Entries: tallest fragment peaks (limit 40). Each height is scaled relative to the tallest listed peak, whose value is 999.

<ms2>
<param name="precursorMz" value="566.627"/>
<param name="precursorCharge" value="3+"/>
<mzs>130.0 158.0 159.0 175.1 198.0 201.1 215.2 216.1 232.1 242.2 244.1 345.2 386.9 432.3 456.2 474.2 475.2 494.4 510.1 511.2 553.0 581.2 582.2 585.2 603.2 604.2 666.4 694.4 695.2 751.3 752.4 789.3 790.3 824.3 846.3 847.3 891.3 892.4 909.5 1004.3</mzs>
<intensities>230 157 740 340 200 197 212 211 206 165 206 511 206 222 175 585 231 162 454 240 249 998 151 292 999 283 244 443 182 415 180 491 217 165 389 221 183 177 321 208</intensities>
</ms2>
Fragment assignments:
  175.1 y1
  232.1 y2
  345.2 y3
  474.2 y4
  603.2 y5
  789.3 y6
  846.3 y7
  1004.3 y9
  510.1 b4
  581.2 b5
  694.4 b6
  751.3 b7
  909.5 b9
  158.0 y1-NH3
  456.2 y4-H2O
  585.2 y5-H2O
  666.4 a6
  159.0 imm. W
  475.2 y4 M+1
  582.2 b5 M+1
  604.2 y5 M+1
  695.2 b6 M+1
  752.4 b7 M+1
  790.3 y6 M+1
  847.3 y7 M+1
Possible identities:
- (-nh3)-QRLEALGTGWEELGR [firm, 99%]
Chemical formula: C74H116N22O24
Calculated monoisotopic mass: 1696.8533 Da
Species: Rattus norvegicus
Measured neutral mass: 1696.859 Da
Order taken from the database: Q1-E4

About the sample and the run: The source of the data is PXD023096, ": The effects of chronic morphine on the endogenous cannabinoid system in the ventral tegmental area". The biological source of the sample is Rattus norvegicus. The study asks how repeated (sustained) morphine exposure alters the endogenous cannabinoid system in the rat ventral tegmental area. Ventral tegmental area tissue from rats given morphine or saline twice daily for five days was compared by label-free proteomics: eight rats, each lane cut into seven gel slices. Sample conditions: strain: Sprague Dawley; material: ventral tegmental area tissue; extract: RIPA lysate, SDS-PAGE in-gel trypsin digest. Data were collected on Orbitrap Fusion Lumos. Low-resolution MS/MS; allow 0.5 m/z on fragment masses.